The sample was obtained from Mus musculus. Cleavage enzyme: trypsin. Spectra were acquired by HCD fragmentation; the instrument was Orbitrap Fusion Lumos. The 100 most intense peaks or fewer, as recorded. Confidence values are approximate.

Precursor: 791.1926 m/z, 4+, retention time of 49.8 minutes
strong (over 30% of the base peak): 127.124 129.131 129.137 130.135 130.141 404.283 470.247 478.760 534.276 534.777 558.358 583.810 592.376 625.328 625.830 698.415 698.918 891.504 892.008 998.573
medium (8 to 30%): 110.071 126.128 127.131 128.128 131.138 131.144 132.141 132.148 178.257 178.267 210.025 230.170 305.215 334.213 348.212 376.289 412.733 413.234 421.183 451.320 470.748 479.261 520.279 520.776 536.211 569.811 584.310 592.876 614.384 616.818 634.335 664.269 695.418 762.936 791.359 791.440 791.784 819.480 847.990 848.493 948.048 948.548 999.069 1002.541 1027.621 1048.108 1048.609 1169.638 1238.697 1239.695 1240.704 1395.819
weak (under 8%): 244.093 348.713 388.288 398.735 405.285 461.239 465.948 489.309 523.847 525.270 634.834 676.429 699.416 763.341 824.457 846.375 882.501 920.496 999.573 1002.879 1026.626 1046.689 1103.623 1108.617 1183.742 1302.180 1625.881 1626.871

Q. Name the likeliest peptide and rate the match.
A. (+304.21)-VPGHEDQVTISGLEPDHK(+304.21)YK(+304.21)
P(correct): 0.99

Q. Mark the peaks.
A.
| m/z | ion |
|---|---|
| 451.320 | y1+ |
| 614.384 | y2+ |
| 1046.689 | y3+ |
| 523.847 | y3++ |
| 1183.742 | y4+ |
| 592.376 | y4++ |
| 1395.819 | y6+ |
| 698.415 | y6++ |
| 465.948 | y6+++ |
| 762.936 | y7++ |
| 819.480 | y8++ |
| 847.990 | y9++ |
| 891.504 | y10++ |
| 948.048 | y11++ |
| 998.573 | y12++ |
| 1048.108 | y13++ |
| 404.283 | b1+ |
| 558.358 | b3+ |
| 695.418 | b4+ |
| 348.212 | b4++ |
| 824.457 | b5+ |
| 412.733 | b5++ |
| 470.247 | b6++ |
| 534.276 | b7++ |
| 583.810 | b8++ |
| 634.335 | b9++ |
| 882.501 | y10-H2O++ |
| 1103.623 | y14-NH3++ |
| 461.239 | b6-H2O++ |
| 525.270 | b7-H2O++ |
| 625.328 | b9-H2O++ |
| 376.289 | a1+ |
| 244.093 | internal-DQ |
| 421.183 | internal-PGHE |
| 536.211 | internal-PGHED |
| 664.269 | internal-PGHEDQ |
| 110.071 | imm H |
| 305.215 | cleaved tag |
| 126.128 | reporter |
| 127.124 | reporter |
| 127.131 | reporter |
| 128.128 | reporter |
| 129.131 | reporter |
| 129.137 | reporter |
| 130.135 | reporter |
| 130.141 | reporter |
| 131.138 | reporter |
| 131.144 | reporter |
| 132.141 | reporter |
| 132.148 | reporter |
| 348.713 | b4++ iso1 |
| 405.285 | b1+ iso1 |
| 413.234 | b5++ iso1 |
| 470.748 | b6++ iso1 |
| 534.777 | b7++ iso1 |
| 584.310 | b8++ iso1 |
| 592.876 | y4++ iso1 |
| 625.830 | b9-H2O++ iso1 |
| 634.834 | b9++ iso1 |
| 698.918 | y6++ iso1 |
| 699.416 | y6++ iso2 |
| 848.493 | y9++ iso1 |
| 892.008 | y10++ iso1 |
| 948.548 | y11++ iso1 |
| 999.069 | y12++ iso1 |
| 999.573 | y12++ iso2 |
| 1048.609 | y13++ iso1 |

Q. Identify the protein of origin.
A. Tenascin XB (Tnxb, A0A5F8MPH8), residues 1641 to 1660 (other genes whose proteins hold it: 1).

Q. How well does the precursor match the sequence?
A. The theoretical value, m/z 791.1907, yields a relative error of +2.4 ppm.